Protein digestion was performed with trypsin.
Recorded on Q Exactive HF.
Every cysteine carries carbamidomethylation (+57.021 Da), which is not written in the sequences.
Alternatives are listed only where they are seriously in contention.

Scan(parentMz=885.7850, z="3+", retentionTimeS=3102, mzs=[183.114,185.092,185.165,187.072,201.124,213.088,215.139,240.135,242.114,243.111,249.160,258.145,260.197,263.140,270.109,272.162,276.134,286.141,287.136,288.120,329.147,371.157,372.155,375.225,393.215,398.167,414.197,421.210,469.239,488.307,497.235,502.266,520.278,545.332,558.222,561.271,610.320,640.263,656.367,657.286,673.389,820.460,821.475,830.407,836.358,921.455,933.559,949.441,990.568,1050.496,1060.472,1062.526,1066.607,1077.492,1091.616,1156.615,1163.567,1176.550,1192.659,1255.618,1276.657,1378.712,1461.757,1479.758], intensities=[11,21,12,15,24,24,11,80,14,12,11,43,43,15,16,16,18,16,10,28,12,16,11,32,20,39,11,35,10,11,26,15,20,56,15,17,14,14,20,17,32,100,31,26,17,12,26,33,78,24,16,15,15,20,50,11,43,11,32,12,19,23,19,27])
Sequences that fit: {"GSLYVDNQEAVTGETTGLFQGLDLK": "99%"}
PTMs: none | Elemental formula: C116H183N29O42 | Calculated monoisotopic mass: 2654.3075 Da | Error: +9.6 ppm | Cleavages seen: 15 of 24 | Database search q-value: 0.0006 | Residues the ladder does not order: G1-L3, D6-A10, G13-E14, G17-L18, L24-K25
Matched peaks:
ion	m/z
y7	820.460
b3-H2O	240.135
y9	990.568
y5	545.332
y10	1091.616
y2	260.197
b3	258.145
b4	421.210
y11	1192.659
y3	375.225
y6	673.389
int(TGE)	288.120
y14	1479.758
int(SL)	201.124
y13	1378.712
a4	393.215
y6-NH3	656.367
b10	1077.492
b5	520.278
y14-H2O	1461.757
int(FQ)	276.134
b10-NH3	1060.472
int(GLD)	286.141
int(TGE-H2O)	270.109
int(AVT)	272.162
int(YV)	263.140
int(GE)	187.072
b5-H2O	502.266
int(VDN)	329.147
int(NQ)	243.111
y4	488.307
int(SL-H2O)	183.114
int(NQE)	372.155
b11	1176.550
int(QGLD)	414.197